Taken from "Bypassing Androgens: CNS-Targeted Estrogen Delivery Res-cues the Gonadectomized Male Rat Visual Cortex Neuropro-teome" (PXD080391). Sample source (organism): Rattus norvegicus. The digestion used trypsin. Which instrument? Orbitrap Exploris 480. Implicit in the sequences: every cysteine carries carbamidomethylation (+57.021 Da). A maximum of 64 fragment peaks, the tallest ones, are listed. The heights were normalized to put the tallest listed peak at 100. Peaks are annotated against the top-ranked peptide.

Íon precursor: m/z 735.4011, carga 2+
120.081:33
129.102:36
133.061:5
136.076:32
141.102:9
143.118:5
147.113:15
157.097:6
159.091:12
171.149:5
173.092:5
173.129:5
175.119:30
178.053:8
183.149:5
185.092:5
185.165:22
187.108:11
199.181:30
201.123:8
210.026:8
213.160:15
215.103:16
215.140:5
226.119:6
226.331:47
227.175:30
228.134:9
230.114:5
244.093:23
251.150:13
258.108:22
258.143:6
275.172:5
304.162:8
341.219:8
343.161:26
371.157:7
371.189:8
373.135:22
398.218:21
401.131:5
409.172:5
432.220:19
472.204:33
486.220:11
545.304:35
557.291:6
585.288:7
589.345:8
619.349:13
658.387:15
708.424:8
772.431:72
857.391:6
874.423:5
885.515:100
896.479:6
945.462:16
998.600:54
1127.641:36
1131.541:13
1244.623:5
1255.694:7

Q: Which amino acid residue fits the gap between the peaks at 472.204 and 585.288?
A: The gap is 113.084, which matches leucine or isoleucine (L/I), residue mass 113.084.

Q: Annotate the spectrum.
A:
y1: 175.119
a2: 187.108
int. II-CO: 199.181
b2: 215.103
int. II: 227.175
int. IN: 228.134
int. QE-CO: 230.114
int. DQ: 244.093
int. QE: 258.108
y2: 304.162
int. IIN: 341.219
b3: 343.161
int. QEI: 371.189
int. DQE: 373.135
y3: 432.220
b4: 472.204
int. DQEI: 486.220
y4: 545.304
a5: 557.291
b5: 585.288
y10-H2O++: 619.349
y5: 658.387
y6: 772.431
y7: 885.515
y8: 998.600
y9: 1127.641
y10: 1255.694

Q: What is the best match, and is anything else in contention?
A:
  VDQEIINIIQER, probability 0.99